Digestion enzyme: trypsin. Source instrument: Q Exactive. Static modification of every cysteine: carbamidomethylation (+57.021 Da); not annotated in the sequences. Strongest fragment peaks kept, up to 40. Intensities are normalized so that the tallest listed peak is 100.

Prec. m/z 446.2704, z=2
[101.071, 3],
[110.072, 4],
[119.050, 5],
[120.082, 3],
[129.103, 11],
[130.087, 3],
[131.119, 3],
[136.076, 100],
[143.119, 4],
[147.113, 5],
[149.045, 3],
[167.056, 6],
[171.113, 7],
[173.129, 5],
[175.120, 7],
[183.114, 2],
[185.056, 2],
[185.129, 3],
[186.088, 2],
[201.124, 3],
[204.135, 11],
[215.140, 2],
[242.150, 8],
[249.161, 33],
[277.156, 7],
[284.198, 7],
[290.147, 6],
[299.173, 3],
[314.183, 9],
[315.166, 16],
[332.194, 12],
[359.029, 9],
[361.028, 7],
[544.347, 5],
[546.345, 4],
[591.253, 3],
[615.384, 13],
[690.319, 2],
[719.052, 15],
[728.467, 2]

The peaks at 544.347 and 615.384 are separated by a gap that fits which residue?
A gap of 71.037 fits alanine (A), residue mass 71.037.

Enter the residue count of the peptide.
It has 8 residues.

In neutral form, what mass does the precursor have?
890.526 Da, which is the difference m/z − 1.00728 multiplied by 2.

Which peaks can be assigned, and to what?
- immonium Y, 136.076
- a(2), 249.161
- y(3)-NH3, 315.166
- y(6), 615.384
- y(3), 332.194
- y(2), 204.135
- y(1)-H2O, 129.103
- y(3)-H2O, 314.183
- IQ internal, 242.150
- LAV internal, 284.198
- b(2), 277.156
- AV internal, 171.113
- y(5), 544.347
- y(1), 147.113
- AV-CO internal, 143.119
- IQG internal, 299.173
- LA internal, 185.129
- y(1)-NH3, 130.087
- immonium Q, 101.071
- QG internal, 186.088
- y(7), 728.467

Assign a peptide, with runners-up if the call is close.
YLAVIQGK
Confidence: very strong

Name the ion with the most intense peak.
The m/z 136.076 peak is immonium Y, meaning the immonium ion of tyrosine.